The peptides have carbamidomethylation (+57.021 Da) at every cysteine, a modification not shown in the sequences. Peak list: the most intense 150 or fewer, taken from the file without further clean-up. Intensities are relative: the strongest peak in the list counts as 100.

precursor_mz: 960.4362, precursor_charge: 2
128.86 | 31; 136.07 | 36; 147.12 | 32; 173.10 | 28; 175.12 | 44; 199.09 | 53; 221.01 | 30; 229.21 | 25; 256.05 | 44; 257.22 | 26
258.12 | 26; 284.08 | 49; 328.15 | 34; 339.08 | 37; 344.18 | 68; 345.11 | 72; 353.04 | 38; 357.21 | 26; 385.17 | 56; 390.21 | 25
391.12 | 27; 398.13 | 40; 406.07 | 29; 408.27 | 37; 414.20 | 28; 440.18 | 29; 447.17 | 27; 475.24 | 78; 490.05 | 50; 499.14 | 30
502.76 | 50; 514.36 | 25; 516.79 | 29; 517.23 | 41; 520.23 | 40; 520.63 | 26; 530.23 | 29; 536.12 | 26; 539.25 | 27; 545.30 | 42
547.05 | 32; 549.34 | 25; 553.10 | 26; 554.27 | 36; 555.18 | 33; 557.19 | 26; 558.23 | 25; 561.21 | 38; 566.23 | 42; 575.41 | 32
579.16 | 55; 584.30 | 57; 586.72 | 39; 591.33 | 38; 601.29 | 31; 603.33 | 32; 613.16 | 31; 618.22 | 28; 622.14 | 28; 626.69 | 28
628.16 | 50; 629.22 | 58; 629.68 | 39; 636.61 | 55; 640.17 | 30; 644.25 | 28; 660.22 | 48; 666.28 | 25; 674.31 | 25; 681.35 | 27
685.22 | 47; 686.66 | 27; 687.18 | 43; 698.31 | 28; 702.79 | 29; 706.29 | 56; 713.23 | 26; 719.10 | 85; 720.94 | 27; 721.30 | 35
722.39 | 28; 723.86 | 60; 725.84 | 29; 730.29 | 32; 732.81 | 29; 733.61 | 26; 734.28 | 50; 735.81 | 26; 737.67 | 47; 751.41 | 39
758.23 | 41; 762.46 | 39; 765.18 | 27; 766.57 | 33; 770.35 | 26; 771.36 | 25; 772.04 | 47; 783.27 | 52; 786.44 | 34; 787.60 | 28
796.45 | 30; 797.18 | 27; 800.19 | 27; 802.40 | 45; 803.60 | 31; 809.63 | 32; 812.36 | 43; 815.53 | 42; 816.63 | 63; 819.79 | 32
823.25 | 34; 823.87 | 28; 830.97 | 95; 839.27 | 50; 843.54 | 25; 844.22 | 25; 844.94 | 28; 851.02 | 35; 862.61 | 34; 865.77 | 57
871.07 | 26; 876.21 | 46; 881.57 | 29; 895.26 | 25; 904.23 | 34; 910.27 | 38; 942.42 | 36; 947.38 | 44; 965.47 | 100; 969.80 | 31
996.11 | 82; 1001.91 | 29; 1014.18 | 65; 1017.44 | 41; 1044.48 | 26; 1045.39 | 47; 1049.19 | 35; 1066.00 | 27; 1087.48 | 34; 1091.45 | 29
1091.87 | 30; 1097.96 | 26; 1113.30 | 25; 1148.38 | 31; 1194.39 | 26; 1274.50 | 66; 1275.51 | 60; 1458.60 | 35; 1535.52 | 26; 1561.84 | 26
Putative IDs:
  TPGENFTEYYQDLQSK (confidence 99%)
Elemental formula: C85H122N20O31 | Calculated monoisotopic mass: 1918.8585 Da | Mass error: -0.3 ppm | Backbone bonds with an ion: 9 of 15 | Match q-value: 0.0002 | Protein's organism: Trichodesmium erythraeum | Observed mass: 1918.858 Da
Ion assignments:
m/z 147.12: y1
m/z 475.24: y4
m/z 881.57: y7
m/z 1044.48: y8
m/z 1274.50: y10
m/z 1535.52: y12
m/z 199.09: b2
m/z 256.05: b3
m/z 385.17: b4
m/z 499.14: b5
m/z 876.21: b8
m/z 357.21: a4
m/z 618.22: a6
m/z 136.07: imm. Y
m/z 1275.51: y10 M+1

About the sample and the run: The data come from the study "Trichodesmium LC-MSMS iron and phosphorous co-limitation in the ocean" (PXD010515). Sample organism: Trichodesmium erythraeum IMS101. Conditions of this sample: strain: IMS101. The peptides result from digestion with trypsin. Data acquired on Orbitrap Fusion. Fragment masses are of low resolution, good to about 0.5 m/z.